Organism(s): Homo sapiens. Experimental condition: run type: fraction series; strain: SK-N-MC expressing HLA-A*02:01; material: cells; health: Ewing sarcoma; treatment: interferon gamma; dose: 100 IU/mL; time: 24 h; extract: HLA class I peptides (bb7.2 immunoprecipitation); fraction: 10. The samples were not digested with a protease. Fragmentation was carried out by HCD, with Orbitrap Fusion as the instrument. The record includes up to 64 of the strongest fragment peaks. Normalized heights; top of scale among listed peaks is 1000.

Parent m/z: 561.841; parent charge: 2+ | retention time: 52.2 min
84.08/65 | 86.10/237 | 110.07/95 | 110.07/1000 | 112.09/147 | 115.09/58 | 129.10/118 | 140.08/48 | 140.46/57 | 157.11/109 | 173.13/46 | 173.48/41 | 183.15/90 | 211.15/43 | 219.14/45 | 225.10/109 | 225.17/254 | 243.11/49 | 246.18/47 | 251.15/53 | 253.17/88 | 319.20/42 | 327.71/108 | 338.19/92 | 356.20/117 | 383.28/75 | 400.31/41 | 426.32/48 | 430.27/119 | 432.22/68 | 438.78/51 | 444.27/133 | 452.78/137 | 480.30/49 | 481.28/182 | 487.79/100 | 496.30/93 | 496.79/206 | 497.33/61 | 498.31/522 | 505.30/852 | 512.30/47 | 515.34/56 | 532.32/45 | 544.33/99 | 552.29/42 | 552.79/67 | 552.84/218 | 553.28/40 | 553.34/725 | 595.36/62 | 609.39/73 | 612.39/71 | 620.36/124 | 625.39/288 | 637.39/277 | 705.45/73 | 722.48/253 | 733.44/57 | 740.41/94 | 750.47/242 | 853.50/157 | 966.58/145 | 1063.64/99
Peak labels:
219.14 → y2 +SI
356.20 → y3 +H
625.39 → y5 +RI
740.41 → y6 +D
853.50 → y7 +L
966.58 → y8 +L
383.28 → b3 +RLL
498.31 → b4 +D
327.71 → b5(2+) +R
452.78 → b7(2+) +IH
496.30 → b8(2+) +S
338.19 → y3-H2O
253.17 → b2-NH3
480.30 → b4-H2O
481.28 → b4-NH3
637.39 → b5-NH3
319.20 → b5-NH3(2+)
750.47 → b6-NH3
444.27 → b7-NH3(2+)
487.79 → b8-NH3(2+)
552.84 → precursor-H2O(2+)
553.34 → precursor-NH3(2+)
225.10 → int. HS
251.15 → int. IH
86.10 → imm(L/I)
110.07 → imm(H)
112.09 → imm(R-NH3)
Plausible peptides:
- RLLDRIHSI: confident
Molecular formula: C49H87N17O13 | Calculated monoisotopic mass: 1121.6669 Da | Intensity explained: 59% | Bond coverage: 8 of 8 | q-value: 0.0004 | Residues the ladder does not order: none